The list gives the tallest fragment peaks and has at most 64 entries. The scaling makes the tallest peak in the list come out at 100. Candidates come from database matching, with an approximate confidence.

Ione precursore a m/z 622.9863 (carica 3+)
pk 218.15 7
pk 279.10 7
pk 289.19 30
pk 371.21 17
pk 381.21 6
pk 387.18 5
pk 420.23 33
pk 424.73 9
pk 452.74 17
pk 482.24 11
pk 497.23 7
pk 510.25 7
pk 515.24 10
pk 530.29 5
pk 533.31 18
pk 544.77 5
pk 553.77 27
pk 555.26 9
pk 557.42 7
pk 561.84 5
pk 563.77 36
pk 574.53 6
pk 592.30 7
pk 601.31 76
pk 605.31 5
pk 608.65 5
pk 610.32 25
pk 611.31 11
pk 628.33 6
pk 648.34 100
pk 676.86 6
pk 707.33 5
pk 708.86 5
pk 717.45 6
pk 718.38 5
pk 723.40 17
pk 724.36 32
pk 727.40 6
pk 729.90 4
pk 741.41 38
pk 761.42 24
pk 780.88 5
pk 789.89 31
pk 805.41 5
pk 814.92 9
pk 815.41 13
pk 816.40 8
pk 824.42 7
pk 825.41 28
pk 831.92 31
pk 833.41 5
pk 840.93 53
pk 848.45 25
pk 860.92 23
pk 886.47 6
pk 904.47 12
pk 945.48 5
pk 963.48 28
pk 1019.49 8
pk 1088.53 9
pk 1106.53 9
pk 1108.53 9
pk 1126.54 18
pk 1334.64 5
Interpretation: SVAEQILYDSLDLMAAK, 0.99
Mods: none
Molecular formula: C82H135N19O28S
Calculated monoisotopic mass: 1865.9445 Da
Precursor error: -4.0 ppm
Matched intensity: 62%
Bond coverage: 14 of 16
Fragment matches:
pk 218.15 7 = y2
pk 279.10 7 = YD internal
pk 289.19 30 = y3
pk 371.21 17 = ?
pk 381.21 6 = y7^2+
pk 387.18 5 = b4
pk 420.23 33 = y4
pk 424.73 9 = y8^2+
pk 452.74 17 = ?
pk 482.24 11 = y9^2+
pk 497.23 7 = b5-18
pk 510.25 7 = ?
pk 515.24 10 = b5
pk 530.29 5 = ?
pk 533.31 18 = y5
pk 544.77 5 = ?
pk 553.77 27 = ?
pk 555.26 9 = y10-17^2+
pk 557.42 7 = ?
pk 561.84 5 = ?
pk 563.77 36 = y10^2+
pk 574.53 6 = ?
pk 592.30 7 = ?
pk 601.31 76 = ?
pk 605.31 5 = ?
pk 608.65 5 = ?
pk 610.32 25 = b6-18
pk 611.31 11 = ?
pk 628.33 6 = b6
pk 648.34 100 = y6
pk 676.86 6 = y12^2+
pk 707.33 5 = ?
pk 708.86 5 = ?
pk 717.45 6 = ?
pk 718.38 5 = ?
pk 723.40 17 = b7-18
pk 724.36 32 = ?
pk 727.40 6 = ?
pk 729.90 4 = ?
pk 741.41 38 = b7
pk 761.42 24 = y7
pk 780.88 5 = ?
pk 789.89 31 = ?
pk 805.41 5 = y14^2+
pk 814.92 9 = ?
pk 815.41 13 = ?
pk 816.40 8 = ?
pk 824.42 7 = ?
pk 825.41 28 = ?
pk 831.92 31 = y15-18^2+
pk 833.41 5 = ?
pk 840.93 53 = y15^2+
pk 848.45 25 = y8
pk 860.92 23 = ?
pk 886.47 6 = b8-18
pk 904.47 12 = b8
pk 945.48 5 = y9-18
pk 963.48 28 = y9
pk 1019.49 8 = b9
pk 1088.53 9 = b10-18
pk 1106.53 9 = b10
pk 1108.53 9 = y10-18
pk 1126.54 18 = y10
pk 1334.64 5 = b12

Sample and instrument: Protein digestion was performed with trypsin. Mass spectrometer: LTQ Orbitrap Velos. Fragmentation method: CID.